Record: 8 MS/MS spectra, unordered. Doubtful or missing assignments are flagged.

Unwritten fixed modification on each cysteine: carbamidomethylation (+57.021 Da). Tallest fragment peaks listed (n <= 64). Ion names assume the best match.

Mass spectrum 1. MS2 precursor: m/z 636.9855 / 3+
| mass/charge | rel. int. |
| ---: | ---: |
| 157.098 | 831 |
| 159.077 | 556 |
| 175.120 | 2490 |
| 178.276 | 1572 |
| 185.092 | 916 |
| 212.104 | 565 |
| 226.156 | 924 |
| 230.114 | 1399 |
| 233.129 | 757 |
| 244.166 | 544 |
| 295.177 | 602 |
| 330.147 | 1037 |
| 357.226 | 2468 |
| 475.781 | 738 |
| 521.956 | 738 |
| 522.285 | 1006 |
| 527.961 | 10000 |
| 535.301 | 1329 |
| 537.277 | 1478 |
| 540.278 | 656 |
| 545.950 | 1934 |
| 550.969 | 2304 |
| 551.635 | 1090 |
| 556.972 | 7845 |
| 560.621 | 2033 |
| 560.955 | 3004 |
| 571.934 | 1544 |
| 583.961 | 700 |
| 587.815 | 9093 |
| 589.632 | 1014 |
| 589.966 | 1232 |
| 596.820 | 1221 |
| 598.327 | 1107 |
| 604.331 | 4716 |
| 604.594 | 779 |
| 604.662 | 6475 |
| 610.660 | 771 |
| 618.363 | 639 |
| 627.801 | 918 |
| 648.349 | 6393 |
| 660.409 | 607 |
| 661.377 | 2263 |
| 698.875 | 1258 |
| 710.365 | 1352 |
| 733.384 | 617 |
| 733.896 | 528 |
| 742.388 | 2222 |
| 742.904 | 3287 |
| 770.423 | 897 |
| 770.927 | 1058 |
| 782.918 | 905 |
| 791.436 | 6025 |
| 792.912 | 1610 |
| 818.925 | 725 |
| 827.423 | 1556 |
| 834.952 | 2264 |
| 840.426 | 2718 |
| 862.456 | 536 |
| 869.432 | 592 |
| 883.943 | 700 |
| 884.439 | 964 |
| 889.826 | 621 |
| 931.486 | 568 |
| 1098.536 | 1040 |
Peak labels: none
Top hit: not identified

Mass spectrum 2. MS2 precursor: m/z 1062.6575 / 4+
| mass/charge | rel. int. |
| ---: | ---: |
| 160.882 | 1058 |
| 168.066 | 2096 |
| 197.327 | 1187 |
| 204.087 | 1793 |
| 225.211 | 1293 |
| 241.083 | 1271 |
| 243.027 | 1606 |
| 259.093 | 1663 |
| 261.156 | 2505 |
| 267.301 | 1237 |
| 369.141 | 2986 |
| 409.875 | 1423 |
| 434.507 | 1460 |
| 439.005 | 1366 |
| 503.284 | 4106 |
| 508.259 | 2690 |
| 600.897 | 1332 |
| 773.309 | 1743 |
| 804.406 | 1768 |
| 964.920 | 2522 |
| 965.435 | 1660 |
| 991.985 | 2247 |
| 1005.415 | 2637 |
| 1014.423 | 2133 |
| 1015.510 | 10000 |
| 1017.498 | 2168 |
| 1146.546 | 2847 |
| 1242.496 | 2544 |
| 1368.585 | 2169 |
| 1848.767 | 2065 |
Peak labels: none
Top hit: unassigned

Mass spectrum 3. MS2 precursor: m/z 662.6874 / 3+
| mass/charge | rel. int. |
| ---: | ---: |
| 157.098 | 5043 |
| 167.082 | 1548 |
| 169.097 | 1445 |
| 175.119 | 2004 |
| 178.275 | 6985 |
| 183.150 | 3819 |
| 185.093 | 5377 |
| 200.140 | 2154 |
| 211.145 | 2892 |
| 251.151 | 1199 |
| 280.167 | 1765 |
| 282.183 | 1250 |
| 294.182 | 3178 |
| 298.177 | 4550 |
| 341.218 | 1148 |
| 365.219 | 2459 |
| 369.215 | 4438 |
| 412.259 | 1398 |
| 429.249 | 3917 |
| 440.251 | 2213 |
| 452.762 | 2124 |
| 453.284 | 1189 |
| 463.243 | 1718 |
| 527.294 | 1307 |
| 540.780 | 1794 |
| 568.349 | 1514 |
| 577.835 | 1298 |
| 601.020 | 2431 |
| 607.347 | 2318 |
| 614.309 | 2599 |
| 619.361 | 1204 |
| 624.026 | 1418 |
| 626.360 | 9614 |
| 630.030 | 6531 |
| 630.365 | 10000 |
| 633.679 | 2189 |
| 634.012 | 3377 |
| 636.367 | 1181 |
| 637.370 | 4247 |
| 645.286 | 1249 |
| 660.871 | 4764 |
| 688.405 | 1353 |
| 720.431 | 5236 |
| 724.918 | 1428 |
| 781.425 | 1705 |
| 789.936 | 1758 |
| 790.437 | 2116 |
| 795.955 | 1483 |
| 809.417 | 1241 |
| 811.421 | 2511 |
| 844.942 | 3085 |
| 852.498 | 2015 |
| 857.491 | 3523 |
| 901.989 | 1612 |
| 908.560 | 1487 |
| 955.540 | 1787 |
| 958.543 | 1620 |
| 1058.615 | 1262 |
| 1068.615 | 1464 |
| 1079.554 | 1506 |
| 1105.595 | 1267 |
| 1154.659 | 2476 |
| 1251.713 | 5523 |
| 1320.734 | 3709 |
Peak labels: y2 (294.182) | y3 (365.219) | y5 (607.347) | y6 (720.431) | y7 (857.491) | y7^2 (429.249) | y10 (1154.659) | y10^2 (577.835) | y11 (1251.713) | y11^2 (626.360) | y15^2 (844.942) | y17^3 (633.679) | b2 (185.093) | b3 (298.177) | b4 (369.215) | b5 (440.251) | b6 (568.349) | b15^2 (811.421) | y12-H3PO4 (1320.734) | y12-H3PO4^2 (660.871) | y13-H3PO4^2 (724.918) | y15-H3PO4^2 (795.955) | y16-H3PO4^2 (852.498) | b2-H2O (167.082) | b3-H2O (280.167) | b7-H3PO4 (637.370) | a2 (157.098) | a4 (341.218) | a5 (412.259) | parent-H3PO4^3 (630.030) | internal PL-CO (183.150) | internal AK (200.140) | internal PL (211.145) | internal LH (251.151) | internal PLA (282.183) | parent-H3PO4^3 iso1 (630.365) | y17^3 iso1 (634.012)
Top hit: SPLAAKS(+79.97)PPSLHLLEAFK
Match confidence: 99%

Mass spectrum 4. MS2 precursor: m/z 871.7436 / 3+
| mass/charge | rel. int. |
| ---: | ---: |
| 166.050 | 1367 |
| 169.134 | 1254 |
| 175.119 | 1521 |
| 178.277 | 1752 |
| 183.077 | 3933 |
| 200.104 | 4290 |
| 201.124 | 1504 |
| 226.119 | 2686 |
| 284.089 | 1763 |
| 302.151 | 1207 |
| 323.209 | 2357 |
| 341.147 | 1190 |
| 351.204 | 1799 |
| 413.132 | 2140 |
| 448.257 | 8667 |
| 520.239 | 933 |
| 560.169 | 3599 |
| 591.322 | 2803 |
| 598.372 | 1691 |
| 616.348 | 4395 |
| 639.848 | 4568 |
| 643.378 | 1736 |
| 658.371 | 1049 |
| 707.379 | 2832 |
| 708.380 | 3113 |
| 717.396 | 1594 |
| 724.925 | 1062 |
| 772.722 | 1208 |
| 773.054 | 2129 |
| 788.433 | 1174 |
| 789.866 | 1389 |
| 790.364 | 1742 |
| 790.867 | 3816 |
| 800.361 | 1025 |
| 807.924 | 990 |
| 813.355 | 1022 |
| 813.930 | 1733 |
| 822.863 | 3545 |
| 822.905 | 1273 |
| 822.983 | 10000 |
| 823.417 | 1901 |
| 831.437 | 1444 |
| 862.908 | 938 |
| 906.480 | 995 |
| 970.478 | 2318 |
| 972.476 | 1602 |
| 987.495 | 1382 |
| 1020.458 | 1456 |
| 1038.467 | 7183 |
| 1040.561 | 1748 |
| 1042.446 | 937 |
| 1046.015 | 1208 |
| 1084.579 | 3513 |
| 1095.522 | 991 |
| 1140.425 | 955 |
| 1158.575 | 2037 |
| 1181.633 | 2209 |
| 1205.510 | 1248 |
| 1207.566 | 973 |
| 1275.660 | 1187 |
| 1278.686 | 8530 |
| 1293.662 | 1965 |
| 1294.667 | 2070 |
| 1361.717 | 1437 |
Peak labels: y3 (351.204) | y4 (448.257) | y6 (616.348) | y7 (717.396) | y8 (788.433) | y11 (1084.579) | y12 (1181.633) | y12^2 (591.322) | y13 (1278.686) | y13^2 (639.848) | y23^2 (1207.566) | b2 (200.104) | y14-H2O (1361.717) | y21-H3PO4^2 (1046.015) | y23-H3PO4^2 (1158.575) | b2-NH3 (183.077) | internal APG (226.119) | internal PGF (302.151) | internal PQD (341.147)
Top hit: AQPQDS(+79.97)ATFAHTPPPAQATPAPGFK
Match confidence: 45%
Runners-up: AQPQDSATFAHT(+79.97)PPPAQATPAPGFK, 30%; AQPQDSAT(+79.97)FAHTPPPAQATPAPGFK, 20%
Same sequence; the site is what is uncertain.

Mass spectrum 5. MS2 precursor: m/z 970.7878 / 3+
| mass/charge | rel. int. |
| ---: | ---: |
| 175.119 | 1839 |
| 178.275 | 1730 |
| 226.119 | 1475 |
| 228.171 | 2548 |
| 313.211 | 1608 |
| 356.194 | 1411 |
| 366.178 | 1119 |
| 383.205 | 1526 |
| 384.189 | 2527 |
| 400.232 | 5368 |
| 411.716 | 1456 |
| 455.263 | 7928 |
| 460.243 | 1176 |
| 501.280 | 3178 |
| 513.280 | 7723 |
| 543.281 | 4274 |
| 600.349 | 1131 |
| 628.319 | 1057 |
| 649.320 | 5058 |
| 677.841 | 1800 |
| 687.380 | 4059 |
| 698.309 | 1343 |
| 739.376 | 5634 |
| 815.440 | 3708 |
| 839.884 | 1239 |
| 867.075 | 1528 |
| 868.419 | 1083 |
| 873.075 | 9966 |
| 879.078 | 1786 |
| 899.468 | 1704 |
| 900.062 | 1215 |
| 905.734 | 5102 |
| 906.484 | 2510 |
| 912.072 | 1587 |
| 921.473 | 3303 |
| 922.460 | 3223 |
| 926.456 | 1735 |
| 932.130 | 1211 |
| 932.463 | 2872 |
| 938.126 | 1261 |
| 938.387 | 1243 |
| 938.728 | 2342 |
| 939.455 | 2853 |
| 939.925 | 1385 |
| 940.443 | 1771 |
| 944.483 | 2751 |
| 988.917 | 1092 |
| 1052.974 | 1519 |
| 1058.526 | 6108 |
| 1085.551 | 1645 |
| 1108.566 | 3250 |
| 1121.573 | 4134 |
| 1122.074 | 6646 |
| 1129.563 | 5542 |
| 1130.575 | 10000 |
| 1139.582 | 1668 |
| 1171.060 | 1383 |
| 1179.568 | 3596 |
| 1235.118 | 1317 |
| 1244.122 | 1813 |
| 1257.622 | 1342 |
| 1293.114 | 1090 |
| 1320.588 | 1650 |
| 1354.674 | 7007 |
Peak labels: y1 (175.119) | y3 (400.232) | y4 (501.280) | y5 (600.349) | y6 (687.380) | y7 (815.440) | y8 (944.483) | y9 (1058.526) | y10 (1129.563) | y11 (1257.622) | y12 (1354.674) | y12^2 (677.841) | y21^2 (1179.568) | b2 (228.171) | y3-NH3 (383.205) | y21-H3PO4^2 (1130.575) | y21-NH3^2 (1171.060) | y24-H3PO4^2 (1293.114) | b5-H3PO4 (455.263) | parent-H3PO4^3 (938.126) | internal PQ (226.119)
Top hit: VKSGT(+79.97)PPRQGSITS(+79.97)PQANEQSVTPQR
Match confidence: 45%
Runners-up: VKS(+79.97)GTPPRQGSITS(+79.97)PQANEQSVTPQR, 30%; VKSGT(+79.97)PPRQGS(+79.97)ITSPQANEQSVTPQR, 10%; VKS(+79.97)GTPPRQGS(+79.97)ITSPQANEQSVTPQR, 5%
Same sequence; the site is what is uncertain.

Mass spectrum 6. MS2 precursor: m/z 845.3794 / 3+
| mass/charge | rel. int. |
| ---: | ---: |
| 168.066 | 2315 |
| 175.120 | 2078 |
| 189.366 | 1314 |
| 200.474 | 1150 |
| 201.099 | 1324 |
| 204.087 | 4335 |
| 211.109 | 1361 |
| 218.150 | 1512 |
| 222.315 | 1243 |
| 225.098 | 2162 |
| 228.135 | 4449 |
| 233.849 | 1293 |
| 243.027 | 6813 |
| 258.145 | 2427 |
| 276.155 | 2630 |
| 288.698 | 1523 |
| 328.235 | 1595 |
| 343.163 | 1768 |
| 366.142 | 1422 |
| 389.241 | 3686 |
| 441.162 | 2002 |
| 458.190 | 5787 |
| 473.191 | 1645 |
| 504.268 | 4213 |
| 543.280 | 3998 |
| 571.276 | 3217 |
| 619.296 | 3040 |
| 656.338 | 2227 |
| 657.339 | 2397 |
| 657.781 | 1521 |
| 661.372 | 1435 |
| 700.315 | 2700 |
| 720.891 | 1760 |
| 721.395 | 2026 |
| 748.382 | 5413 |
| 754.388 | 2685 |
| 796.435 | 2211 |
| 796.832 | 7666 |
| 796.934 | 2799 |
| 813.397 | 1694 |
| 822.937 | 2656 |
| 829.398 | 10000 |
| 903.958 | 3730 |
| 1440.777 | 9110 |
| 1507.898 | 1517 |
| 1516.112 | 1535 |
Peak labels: none
Top hit: not identified

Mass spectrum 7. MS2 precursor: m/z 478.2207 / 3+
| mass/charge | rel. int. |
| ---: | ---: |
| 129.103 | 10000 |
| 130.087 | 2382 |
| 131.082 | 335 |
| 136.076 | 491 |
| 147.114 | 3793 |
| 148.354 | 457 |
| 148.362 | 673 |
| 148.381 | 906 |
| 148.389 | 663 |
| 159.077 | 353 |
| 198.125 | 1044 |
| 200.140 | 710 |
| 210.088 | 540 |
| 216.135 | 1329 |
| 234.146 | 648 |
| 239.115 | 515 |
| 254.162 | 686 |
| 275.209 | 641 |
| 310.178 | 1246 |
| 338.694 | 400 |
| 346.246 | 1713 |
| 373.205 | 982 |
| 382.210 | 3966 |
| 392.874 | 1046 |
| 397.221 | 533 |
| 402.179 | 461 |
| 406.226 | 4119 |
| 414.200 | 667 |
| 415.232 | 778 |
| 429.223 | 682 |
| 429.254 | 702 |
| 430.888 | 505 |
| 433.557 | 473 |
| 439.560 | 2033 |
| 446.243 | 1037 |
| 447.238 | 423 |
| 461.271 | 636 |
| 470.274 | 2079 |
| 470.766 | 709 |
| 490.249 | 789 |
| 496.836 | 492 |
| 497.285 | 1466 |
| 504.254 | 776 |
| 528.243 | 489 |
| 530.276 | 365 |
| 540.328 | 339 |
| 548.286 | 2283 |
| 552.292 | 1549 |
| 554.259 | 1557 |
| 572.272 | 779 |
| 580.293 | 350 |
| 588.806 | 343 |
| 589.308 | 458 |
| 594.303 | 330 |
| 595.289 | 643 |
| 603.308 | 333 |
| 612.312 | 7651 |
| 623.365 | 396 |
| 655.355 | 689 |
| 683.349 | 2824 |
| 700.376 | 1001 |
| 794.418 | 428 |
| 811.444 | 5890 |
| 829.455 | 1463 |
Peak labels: y1 (147.114) | y2 (310.178) | y3 (447.238) | y4 (548.286) | y5^2 (338.694) | y6^2 (382.210) | y8^2 (490.249) | b2 (159.077) | y1-H2O (129.103) | y1-NH3 (130.087) | y3-H2O (429.223) | y4-H2O (530.276) | y6-H2O^2 (373.205) | y10-H3PO4^2 (588.806) | b6-H3PO4 (572.272) | a2 (131.082) | internal THY (402.179) | Imm-Y (136.076) | y10-H3PO4^2 iso1 (589.308)
Top hit: GTS(+79.97)KTDSKTHYK
Match confidence: 80%
Runners-up: GTSKTDS(+79.97)KTHYK, 10%; GTSKT(+79.97)DSKTHYK, 5%
Same sequence; the site is what is uncertain.

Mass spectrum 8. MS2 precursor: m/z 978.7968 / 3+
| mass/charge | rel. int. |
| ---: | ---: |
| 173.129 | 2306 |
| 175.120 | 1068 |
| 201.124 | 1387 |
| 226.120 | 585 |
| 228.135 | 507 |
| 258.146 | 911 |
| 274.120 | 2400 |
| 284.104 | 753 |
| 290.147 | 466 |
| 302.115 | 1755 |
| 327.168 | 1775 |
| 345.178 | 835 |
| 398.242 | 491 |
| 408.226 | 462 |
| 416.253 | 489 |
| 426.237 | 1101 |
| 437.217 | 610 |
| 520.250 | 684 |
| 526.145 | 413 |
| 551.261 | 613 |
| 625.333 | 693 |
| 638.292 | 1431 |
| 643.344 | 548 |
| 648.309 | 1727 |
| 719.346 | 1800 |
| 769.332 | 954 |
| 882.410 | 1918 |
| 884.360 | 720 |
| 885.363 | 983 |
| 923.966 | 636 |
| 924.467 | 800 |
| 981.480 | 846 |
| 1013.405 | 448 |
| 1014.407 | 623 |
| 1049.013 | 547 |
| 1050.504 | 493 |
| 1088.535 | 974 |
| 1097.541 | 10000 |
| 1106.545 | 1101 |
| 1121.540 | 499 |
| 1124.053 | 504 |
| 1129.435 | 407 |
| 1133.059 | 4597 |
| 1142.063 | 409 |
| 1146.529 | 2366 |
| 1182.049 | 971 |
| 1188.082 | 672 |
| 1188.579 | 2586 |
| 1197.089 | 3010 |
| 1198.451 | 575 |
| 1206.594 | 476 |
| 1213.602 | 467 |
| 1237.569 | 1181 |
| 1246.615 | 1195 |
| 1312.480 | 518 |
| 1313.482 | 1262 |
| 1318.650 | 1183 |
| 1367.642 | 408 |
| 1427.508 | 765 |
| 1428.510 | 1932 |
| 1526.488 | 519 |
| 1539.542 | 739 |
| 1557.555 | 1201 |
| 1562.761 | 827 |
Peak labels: y1 (175.120) | y6 (520.250) | y8 (648.309) | y9 (719.346) | y10 (882.410) | y11 (981.480) | y24^2 (1146.529) | y25^2 (1182.049) | y29^2 (1367.642) | b2 (201.124) | b3 (258.146) | b4 (345.178) | b7 (643.344) | y12-H3PO4 (1050.504) | y13-H3PO4 (1121.540) | y18-H3PO4 (1562.761) | y21-H3PO4^2 (923.966) | y23-H3PO4^2 (1049.013) | y24-H3PO4^2 (1097.541) | y25-H3PO4^2 (1133.059) | y26-H3PO4^2 (1197.089) | y26-NH3^2 (1237.569) | y27-H3PO4^2 (1246.615) | y29-H3PO4^2 (1318.650) | b4-H2O (327.168) | b5-H2O (426.237) | b7-H2O (625.333) | a2 (173.129) | internal VQ (228.135) | y21-H3PO4^2 iso1 (924.467)
Top hit: SLGSVQAPSYGARPVSSAAS(+79.97)VYAGAGGSGSR
Match confidence: 90%

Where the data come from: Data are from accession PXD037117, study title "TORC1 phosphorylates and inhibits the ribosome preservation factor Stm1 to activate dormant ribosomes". Species listed for the study: Saccharomyces cerevisiae and Homo sapiens. The measurements were made on Orbitrap Fusion Lumos.